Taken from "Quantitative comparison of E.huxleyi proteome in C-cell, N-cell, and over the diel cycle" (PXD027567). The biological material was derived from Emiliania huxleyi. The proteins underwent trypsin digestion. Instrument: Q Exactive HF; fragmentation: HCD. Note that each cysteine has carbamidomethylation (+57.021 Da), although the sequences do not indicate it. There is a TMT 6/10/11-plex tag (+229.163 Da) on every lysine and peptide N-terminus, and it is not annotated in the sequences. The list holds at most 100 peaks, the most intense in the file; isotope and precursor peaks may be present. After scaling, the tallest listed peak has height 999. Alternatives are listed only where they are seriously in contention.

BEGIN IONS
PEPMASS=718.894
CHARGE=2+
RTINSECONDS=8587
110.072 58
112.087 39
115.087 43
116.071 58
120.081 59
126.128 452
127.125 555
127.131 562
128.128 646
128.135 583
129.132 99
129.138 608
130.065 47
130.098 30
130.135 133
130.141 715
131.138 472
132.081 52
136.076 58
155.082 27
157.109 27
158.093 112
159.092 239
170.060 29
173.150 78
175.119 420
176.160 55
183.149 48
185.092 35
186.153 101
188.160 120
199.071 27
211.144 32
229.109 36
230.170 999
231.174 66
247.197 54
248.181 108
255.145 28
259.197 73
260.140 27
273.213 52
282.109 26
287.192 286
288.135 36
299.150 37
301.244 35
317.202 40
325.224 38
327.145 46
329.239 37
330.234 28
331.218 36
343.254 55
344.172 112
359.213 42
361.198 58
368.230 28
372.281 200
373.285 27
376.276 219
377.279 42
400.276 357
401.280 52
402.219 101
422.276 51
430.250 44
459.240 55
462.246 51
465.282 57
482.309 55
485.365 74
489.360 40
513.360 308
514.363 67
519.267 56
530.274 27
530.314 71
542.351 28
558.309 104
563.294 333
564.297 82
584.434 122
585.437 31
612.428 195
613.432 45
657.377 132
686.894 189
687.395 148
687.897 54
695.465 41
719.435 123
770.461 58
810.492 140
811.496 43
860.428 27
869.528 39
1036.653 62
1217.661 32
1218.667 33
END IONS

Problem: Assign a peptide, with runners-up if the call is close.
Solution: GLLVM[+15.9949]DTTWR
Est. probability: 99%
Not ruled out: none found

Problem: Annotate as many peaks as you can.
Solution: 175.119 is y1 +R | 361.198 is y2 +W | 462.246 is y3 +T | 563.294 is y4 +T | 287.192 is b1 +G | 400.276 is b2 +L | 513.360 is b3 +L | 612.428 is b4 +V | 157.109 is y1-H2O | 158.093 is y1-NH3 | 344.172 is y2-NH3 | 860.428 is y7-CH4SO | 695.465 is b5-CH4SO | 810.492 is b6-CH4SO | 259.197 is a1 | 372.281 is a2 | 485.365 is a3 | 584.434 is a4 | 686.894 is prec-CH4SO²⁺ | 112.087 is Imm-R-NH3 | 159.092 is Imm-W | 230.170 is whole tag | 126.128 is reporter | 127.125 is reporter | 127.131 is reporter | 128.128 is reporter | 128.135 is reporter | 129.132 is reporter | 129.138 is reporter | 130.135 is reporter | 130.141 is reporter | 131.138 is reporter | 231.174 is whole tag M+1 | 373.285 is a2 M+1 | 401.280 is b2 M+1 | 514.363 is b3 M+1 | 564.297 is y4 M+1 | 585.437 is a4 M+1 | 613.432 is b4 M+1 | 687.395 is prec-CH4SO²⁺ M+1 | 687.897 is prec-CH4SO²⁺ M+2 | 811.496 is b6-CH4SO M+1
Another precursor seems to contribute: GDGVVLVSPPLR (2+, m/z 719.44): 402.219 is b2 | 459.240 is b3 | 482.309 is y4 | 558.309 is b4 | 657.377 is b5 | 770.461 is b6 | 869.528 is b7 | 1036.653 is y10